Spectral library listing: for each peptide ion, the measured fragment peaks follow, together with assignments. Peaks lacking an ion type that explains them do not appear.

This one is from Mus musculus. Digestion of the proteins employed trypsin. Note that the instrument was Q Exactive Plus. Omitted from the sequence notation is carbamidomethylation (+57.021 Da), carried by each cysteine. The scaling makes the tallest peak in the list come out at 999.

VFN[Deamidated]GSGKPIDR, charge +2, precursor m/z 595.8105
moz:84.08 h:155 label:imm K-NH3;
moz:86.10 h:245 label:imm L/I;
moz:112.09 h:14 label:imm R-NH3;
moz:120.08 h:841 label:imm F;
moz:145.06 h:17 label:int(GS);
moz:158.09 h:15 label:y1-NH3;
moz:175.12 h:420 label:y1;
moz:186.12 h:101 label:int(GK);
moz:219.15 h:889 label:a2;
moz:247.14 h:163 label:b2;
moz:263.10 h:17 label:int(FN[Deamidated]);
moz:273.12 h:11 label:y2-NH3;
moz:273.15 h:17 label:int(SGK);
moz:290.15 h:37 label:y2;
moz:317.11 h:28 label:int(N[Deamidated]GSG);
moz:330.18 h:11 label:int(GSGK);
moz:386.72 h:14 label:y7++;
moz:406.22 h:35 label:y8-H2O++;
moz:415.23 h:176 label:y8++;
moz:463.74 h:55 label:y9-H2O++;
moz:464.23 h:37 label:y9-NH3++;
moz:472.74 h:374 label:y9++;
moz:483.25 h:35 label:y4-NH3;
moz:500.28 h:645 label:y4;
moz:537.27 h:63 label:y10-H2O++;
moz:546.28 h:297 label:y10++;
moz:586.80 h:12 label:parent-H2O++;
moz:628.38 h:57 label:y5;
moz:685.40 h:166 label:y6;
moz:691.33 h:11 label:b7;
moz:772.43 h:140 label:y7;
moz:829.45 h:270 label:y8;
moz:926.47 h:66 label:y9-H2O;
moz:927.46 h:95 label:y9-NH3;
moz:944.48 h:999 label:y9;
moz:1073.53 h:13 label:y10-H2O;
moz:1091.54 h:70 label:y10
Confidence: 99%